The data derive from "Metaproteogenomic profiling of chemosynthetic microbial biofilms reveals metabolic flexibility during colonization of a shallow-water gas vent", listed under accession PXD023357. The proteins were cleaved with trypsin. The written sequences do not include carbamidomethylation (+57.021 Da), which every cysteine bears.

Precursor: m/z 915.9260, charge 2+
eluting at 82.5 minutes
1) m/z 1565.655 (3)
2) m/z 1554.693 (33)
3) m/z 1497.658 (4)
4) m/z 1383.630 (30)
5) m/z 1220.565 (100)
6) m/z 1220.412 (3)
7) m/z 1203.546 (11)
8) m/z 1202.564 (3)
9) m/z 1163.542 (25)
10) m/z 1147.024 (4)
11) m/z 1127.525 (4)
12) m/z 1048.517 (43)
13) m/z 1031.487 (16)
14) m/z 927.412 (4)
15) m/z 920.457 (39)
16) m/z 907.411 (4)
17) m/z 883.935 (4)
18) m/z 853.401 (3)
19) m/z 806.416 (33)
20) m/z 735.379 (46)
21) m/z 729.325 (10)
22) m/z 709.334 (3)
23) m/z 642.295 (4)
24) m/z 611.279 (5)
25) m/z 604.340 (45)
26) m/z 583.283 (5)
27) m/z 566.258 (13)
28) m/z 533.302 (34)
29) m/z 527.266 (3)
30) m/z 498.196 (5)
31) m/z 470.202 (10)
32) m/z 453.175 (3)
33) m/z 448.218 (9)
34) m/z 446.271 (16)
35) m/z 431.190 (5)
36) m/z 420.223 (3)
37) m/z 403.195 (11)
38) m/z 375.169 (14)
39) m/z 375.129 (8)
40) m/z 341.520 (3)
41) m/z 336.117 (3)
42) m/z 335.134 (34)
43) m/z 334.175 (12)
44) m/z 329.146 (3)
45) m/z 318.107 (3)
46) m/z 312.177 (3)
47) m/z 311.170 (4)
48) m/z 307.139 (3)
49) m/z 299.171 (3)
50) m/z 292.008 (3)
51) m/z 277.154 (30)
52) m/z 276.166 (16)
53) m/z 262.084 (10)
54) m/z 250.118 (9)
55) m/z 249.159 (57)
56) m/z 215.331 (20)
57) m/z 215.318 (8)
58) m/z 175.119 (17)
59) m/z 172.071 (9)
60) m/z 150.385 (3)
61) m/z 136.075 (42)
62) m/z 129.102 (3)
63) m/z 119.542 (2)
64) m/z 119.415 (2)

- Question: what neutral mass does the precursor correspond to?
  1829.837 Da, i.e. (m/z − 1.00728) × 2.

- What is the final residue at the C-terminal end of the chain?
  Arginine, i.e. R.

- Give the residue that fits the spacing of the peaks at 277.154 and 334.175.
  gap=57.021; residue=glycine (G); residue mass=57.021

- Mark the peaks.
  y1 175.119, y2 276.166, y4 446.271, y5 533.302, y6 604.340, y7 735.379, y8 806.416, y9 920.457, y10 1048.517, y11 1163.542, y12 1220.565, y13 1383.630, y14 1497.658, y15 1554.693, b2 277.154, b3 334.175, b4 448.218, b5 611.279, y10-NH3 1031.487, y12-H2O 1202.564, y12-NH3 1203.546, b4-NH3 431.190, a2 249.159, a4 420.223, a5 583.283, prec-NH3++ 907.411, GN internal 172.071, YGN internal 335.134, YGD internal 336.117, YGNY internal 498.196, imm. Y 136.075

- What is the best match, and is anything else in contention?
  IYGNYGDQNAMASGITR
How sure: 85%
Could also be: IYGNYGDQNAMASGLTR (15%)
Mass alone cannot separate the I and L versions.

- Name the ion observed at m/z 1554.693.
  m/z 1554.693, ion y15, the last 15 residues (GNYGDQNAMASGITR), charge 1+.

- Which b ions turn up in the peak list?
  b2, b3, b4 and b5.